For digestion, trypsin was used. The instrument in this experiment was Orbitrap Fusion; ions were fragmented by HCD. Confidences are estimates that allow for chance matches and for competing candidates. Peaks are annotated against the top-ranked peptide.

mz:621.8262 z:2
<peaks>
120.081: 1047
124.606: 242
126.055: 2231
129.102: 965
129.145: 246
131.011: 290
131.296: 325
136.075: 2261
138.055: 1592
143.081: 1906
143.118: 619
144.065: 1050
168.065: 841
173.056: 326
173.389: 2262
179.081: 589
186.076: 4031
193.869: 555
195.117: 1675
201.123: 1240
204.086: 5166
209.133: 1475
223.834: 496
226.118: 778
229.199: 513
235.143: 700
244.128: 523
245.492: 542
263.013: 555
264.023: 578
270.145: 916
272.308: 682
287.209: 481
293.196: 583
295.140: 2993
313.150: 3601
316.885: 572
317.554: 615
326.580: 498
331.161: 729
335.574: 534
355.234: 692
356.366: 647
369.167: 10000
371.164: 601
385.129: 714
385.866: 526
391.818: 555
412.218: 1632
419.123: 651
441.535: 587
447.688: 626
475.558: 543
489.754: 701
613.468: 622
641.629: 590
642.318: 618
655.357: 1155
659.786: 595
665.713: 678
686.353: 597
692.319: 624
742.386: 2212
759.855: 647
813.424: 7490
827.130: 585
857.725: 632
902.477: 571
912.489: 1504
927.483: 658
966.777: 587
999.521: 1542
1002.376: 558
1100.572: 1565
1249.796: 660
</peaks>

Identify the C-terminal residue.
R = arginine.

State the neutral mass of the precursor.
Neutral mass = 2 × (m/z − 1.00728) = 1241.638 Da.

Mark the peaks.
Imm-F 120.081, b1 143.081, b2-18 226.118, b2 244.128, b3-18 313.150, b3 331.161, b4-18 412.218, y5 655.357, y6 742.386, y7 813.424, y8 912.489, y9 999.521, y10 1100.572

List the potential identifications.
  (+43.01)-VTSVASFFVSR: 85%

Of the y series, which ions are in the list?
y5, y6, y7, y8, y9 and y10.

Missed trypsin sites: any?
Zero missed sites.